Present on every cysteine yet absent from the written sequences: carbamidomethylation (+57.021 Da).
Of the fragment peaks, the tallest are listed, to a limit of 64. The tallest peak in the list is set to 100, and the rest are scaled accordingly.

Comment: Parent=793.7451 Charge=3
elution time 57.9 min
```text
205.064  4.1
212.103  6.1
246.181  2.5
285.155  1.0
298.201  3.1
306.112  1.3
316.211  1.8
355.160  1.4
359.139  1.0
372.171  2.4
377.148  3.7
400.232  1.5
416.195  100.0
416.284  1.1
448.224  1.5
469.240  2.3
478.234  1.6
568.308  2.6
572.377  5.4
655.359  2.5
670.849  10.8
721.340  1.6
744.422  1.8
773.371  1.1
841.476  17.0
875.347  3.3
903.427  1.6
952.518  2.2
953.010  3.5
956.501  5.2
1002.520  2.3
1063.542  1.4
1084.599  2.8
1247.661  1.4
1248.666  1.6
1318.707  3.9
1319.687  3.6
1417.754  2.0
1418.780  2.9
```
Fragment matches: 212.103 is b3-H2O, 246.181 is y2, 306.112 is int TGM(+15.99), 359.139 is b4-H2O, 377.148 is b4, 416.284 is y4, 469.240 is b6-CH4SO, 572.377 is y6, 744.422 is y8, 841.476 is y9, 952.518 is y19^2, 956.501 is y10, 1084.599 is y11, 1247.661 is y12, 1248.666 is y12 iso1, 1318.707 is y13, 1417.754 is y14
Hits:
- ATGM(+15.99)VGSQTLVAYKDPGN(+0.98)GVAVVK (confidence 98%)
Monoisotopic mass: 2378.2152 Da | Mass error: -0.7 ppm | Share of listed intensity explained: 28% | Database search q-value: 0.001 | Measured neutral mass: 2378.213 Da

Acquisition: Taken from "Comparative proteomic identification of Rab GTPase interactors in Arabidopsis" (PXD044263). Taxonomy: Arabidopsis thaliana. Recorded for this sample: strain: Col-0; material: roots; treatment: naphthyl acetic acid; dose: 5 µM; time: 3 days after treatment (17 days growth); medium: 0.3x Murashige and Skoog, 1% sucrose, liquid; extract: anti-GFP co-immunoprecipitation of crosslinked microsomes. The protease here was trypsin. Spectra from Q Exactive.